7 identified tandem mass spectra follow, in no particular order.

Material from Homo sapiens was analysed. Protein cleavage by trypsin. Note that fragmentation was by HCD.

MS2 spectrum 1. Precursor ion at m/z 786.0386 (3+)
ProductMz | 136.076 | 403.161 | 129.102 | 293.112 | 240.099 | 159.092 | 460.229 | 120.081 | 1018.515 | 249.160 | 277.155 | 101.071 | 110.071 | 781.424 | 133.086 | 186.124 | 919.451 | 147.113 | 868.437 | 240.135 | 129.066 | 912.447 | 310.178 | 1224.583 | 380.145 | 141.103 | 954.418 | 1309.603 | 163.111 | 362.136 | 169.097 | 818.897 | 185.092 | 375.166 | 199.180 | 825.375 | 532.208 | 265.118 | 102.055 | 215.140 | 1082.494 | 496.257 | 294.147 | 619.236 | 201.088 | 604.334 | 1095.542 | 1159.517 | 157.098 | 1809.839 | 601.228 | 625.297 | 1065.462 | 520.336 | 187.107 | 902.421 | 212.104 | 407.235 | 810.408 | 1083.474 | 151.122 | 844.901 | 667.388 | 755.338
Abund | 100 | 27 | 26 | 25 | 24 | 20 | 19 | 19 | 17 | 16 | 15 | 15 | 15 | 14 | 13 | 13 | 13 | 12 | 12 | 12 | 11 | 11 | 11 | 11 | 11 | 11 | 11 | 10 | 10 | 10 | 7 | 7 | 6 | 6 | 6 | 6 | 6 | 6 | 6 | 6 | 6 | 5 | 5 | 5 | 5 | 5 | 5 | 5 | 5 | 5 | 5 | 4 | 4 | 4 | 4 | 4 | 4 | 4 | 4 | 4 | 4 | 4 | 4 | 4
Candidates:
1. QQYESVAAK[Acetyl]NLQEAEEWYK (0.90)
Modifications: acetylation on K9; Precursor mass error: -3.4 ppm
What each peak is:
147.113  y_1
310.178  y_2
496.257  y_3
625.297  y_4
825.375  y_6
954.418  y_7
1082.494  y_8
1309.603  y_10
129.102  y_1-H2O
1065.462  y_8-NH3
240.099  b_2-NH3
403.161  b_3-NH3
532.208  b_4-NH3
619.236  b_5-NH3
101.071  a_1
362.136  int(YES-H2O)
380.145  int(YES)
102.055  imm E
136.076  imm Y
159.092  imm W

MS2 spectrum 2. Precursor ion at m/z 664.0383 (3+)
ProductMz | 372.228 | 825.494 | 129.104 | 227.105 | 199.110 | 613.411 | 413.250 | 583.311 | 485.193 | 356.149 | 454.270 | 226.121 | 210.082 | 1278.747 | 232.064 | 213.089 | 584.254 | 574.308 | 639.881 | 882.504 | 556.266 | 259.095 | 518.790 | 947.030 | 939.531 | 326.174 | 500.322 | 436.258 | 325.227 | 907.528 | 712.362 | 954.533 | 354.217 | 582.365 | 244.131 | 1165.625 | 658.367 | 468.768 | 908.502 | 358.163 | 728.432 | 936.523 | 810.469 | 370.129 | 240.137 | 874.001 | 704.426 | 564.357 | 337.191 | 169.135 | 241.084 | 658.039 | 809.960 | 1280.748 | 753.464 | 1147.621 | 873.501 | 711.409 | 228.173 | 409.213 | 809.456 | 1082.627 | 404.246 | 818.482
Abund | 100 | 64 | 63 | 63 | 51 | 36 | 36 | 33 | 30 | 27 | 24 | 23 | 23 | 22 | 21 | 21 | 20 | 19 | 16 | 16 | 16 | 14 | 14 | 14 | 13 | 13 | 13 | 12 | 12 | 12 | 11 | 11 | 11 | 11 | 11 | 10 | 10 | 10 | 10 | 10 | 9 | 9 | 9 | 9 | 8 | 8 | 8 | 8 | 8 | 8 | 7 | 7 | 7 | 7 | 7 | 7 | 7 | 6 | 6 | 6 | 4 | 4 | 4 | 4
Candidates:
1. PEEEVKPVKEPDIKPQK (0.99)
Modifications: none; Precursor mass error: +7.4 ppm
What each peak is:
372.228  y_3
500.322  y_4
613.411  y_5
728.432  y_6
825.494  y_7
413.250  y_7++
954.533  y_8
1082.627  y_9
1278.747  y_11
639.881  y_11++
753.464  y_13++
882.504  y_15++
947.030  y_16++
227.105  b_2
356.149  b_3
485.193  b_4
584.254  b_5
712.362  b_6
518.790  b_9++
1165.625  b_10
583.311  b_10++
809.960  b_14++
129.104  y_1-H2O
354.217  y_3-H2O
711.409  y_6-NH3
404.246  y_7-H2O++
936.523  y_8-H2O
468.768  y_8-H2O++
873.501  y_15-H2O++
874.001  y_15-NH3++
1147.621  b_10-H2O
574.308  b_10-H2O++
199.110  a_2
556.266  a_5
658.039  p-H2O+++
658.367  p-NH3+++
213.089  int(PD)
226.121  int(PQ)
228.173  int(VK)
241.084  int(EE-H2O)
259.095  int(EE)
325.227  int(VKP)
326.174  int(PDI)
358.163  int(EEV)
454.270  int(EVKP)
810.469  b_14++ 13C

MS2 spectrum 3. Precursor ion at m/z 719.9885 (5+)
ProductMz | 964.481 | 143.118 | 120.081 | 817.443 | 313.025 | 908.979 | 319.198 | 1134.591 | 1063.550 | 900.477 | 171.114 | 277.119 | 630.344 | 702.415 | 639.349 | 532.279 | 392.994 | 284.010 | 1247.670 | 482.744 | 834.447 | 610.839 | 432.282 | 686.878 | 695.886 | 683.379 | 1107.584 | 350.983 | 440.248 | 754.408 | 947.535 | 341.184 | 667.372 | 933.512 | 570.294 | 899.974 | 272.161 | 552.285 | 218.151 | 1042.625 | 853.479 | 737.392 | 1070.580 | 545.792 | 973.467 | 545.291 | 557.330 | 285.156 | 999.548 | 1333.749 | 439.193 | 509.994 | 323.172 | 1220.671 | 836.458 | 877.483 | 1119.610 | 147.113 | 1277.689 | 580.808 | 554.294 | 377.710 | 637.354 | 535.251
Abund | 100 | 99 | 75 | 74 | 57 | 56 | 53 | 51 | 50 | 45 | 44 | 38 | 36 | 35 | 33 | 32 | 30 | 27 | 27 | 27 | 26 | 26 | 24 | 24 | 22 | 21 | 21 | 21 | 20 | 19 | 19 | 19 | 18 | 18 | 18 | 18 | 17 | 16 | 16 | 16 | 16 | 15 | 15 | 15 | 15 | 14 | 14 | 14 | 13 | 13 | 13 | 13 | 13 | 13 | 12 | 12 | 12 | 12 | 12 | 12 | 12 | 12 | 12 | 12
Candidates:
1. GITSVVPSHQATVLLFEPSNGTLLAVM[Oxidation]DGNVITAK (0.90)
Modifications: oxidation on M27; Precursor mass error: +2.6 ppm
What each peak is:
147.113  y_1
218.151  y_2
319.198  y_3
432.282  y_4
702.415  y_7
817.443  y_8
964.481  y_9
482.744  y_9++
1063.550  y_10
532.279  y_10++
1134.591  y_11
1247.670  y_12
908.979  y_18++
171.114  b_2
272.161  b_3
557.330  b_6
1277.689  b_13
639.349  b_13++
695.886  b_14++
900.477  y_9-CH4SO
999.548  y_10-CH4SO
899.974  y_18-H2O++
341.184  b_4-H2O
440.248  b_5-H2O
580.808  b_12-H2O++
630.344  b_13-H2O++
686.878  b_14-H2O++
143.118  a_2
277.119  int(FE)
570.294  int(PSNGTL)
120.081  imm F

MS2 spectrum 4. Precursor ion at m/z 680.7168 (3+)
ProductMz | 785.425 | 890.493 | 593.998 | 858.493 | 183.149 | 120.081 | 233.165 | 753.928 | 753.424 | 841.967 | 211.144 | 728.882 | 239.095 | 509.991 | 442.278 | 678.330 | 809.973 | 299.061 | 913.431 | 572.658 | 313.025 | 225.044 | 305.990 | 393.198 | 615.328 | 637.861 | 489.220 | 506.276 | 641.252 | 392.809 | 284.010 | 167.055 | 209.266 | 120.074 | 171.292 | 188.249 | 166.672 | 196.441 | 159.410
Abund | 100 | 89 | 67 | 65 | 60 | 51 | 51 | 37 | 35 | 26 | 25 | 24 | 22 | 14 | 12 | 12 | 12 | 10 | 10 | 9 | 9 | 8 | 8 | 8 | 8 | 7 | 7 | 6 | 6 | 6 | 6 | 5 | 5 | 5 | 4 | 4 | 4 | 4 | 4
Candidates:
1. FLPLLLRPLPSDGDIAM[Oxidation]R (0.90)
Modifications: oxidation on M17; Precursor mass error: +2.4 ppm
What each peak is:
506.276  y_4
678.330  y_6
489.220  y_9++
728.882  y_13++
785.425  y_14++
841.967  y_15++
890.493  y_16++
593.998  y_16+++
442.278  y_4-CH4SO
753.424  y_14-CH4SO++
809.973  y_15-CH4SO++
858.493  y_16-CH4SO++
233.165  a_2
183.149  int(LP-CO)
211.144  int(LP)
120.081  imm F
753.928  y_14-CH4SO++ 13C

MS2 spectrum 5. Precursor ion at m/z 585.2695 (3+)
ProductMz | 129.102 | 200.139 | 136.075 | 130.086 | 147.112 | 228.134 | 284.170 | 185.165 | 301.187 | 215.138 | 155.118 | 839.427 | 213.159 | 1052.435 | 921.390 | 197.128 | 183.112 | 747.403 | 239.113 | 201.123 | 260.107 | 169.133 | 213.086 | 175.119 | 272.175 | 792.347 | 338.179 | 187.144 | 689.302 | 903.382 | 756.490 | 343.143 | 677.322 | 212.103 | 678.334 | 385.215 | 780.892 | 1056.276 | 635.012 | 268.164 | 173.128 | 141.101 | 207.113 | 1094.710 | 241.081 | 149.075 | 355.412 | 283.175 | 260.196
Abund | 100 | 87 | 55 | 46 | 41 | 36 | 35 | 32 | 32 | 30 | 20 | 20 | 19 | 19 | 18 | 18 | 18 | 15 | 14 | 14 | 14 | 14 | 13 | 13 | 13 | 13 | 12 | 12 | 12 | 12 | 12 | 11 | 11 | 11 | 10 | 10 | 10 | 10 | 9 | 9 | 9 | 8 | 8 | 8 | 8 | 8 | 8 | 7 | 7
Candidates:
1. NLMQTLMEDYETHK with an M+1 precursor (0.90)
Modifications: none
What each peak is:
147.112  y_1
284.170  y_2
385.215  y_3
677.322  y_5
792.347  y_6
921.390  y_7
1052.435  y_8
228.134  b_2
129.102  y_1-H2O
130.086  y_1-NH3
903.382  y_7-H2O
689.302  y_11-NH3++
200.139  a_2
187.144  int(TL-CO)
197.128  int(TL-H2O)
215.138  int(TL)
239.113  int(TH)
260.107  int(MQ)
136.075  imm Y

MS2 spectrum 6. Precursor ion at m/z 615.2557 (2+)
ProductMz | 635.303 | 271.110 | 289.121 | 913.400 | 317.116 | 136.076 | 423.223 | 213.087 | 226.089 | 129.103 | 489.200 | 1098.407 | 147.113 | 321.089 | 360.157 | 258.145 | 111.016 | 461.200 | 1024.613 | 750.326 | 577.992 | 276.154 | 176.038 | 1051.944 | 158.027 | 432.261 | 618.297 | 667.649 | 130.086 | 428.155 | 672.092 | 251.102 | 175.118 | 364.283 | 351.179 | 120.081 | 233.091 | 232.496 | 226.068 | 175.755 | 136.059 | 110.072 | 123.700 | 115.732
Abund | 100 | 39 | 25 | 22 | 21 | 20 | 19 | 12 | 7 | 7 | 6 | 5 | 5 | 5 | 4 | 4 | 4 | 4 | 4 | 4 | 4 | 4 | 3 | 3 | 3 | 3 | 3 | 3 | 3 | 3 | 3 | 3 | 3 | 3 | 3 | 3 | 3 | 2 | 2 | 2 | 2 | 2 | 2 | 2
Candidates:
1. [Carbamyl]-LC[Carbamidomethyl]YDPDFEK (0.90)
Modifications: carbamylation on the N-terminus and carbamidomethylation on C2; Precursor mass error: -8.3 ppm
What each peak is:
147.113  y_1
276.154  y_2
423.223  y_3
635.303  y_5
750.326  y_6
913.400  y_7
130.086  y_1-NH3
258.145  y_2-H2O
129.103  a_1
213.087  int(DP)
360.157  int(PDF)
489.200  int(PDFE)
120.081  imm F
136.076  imm Y

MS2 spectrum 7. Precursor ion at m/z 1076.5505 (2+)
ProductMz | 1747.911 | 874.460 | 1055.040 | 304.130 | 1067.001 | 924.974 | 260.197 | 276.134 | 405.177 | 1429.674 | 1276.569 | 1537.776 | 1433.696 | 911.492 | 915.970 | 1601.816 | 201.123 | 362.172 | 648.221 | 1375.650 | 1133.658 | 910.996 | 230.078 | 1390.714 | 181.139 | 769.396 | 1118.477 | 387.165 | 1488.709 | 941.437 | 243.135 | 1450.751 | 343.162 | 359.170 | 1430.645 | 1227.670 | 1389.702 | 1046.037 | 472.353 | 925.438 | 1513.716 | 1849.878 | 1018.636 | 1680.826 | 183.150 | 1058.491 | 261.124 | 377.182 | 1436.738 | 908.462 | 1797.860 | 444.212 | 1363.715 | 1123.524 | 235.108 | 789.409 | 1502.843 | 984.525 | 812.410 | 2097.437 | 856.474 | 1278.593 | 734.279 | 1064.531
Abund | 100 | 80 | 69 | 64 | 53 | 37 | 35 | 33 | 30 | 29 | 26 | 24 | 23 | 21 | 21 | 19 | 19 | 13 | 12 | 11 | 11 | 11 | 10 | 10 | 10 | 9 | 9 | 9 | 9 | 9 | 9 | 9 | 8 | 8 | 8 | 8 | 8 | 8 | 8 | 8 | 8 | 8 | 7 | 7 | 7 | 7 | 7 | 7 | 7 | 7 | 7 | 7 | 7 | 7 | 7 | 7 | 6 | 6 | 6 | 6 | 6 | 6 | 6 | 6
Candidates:
1. [Carbamyl]-PYTPISSDDDKGFVDLVIK (0.99)
Modifications: carbamylation on the N-terminus; Precursor mass error: +6.0 ppm
What each peak is:
260.197  y_2
472.353  y_4
1018.636  y_9
1133.658  y_10
1363.715  y_12
1450.751  y_13
1537.776  y_14
769.396  y_14++
1747.911  y_16
874.460  y_16++
924.974  y_17++
304.130  b_2
405.177  b_3
915.970  y_17-H2O++
387.165  b_3-H2O
276.134  a_2
377.182  a_3
201.123  int(IS)
362.172  int(YTP)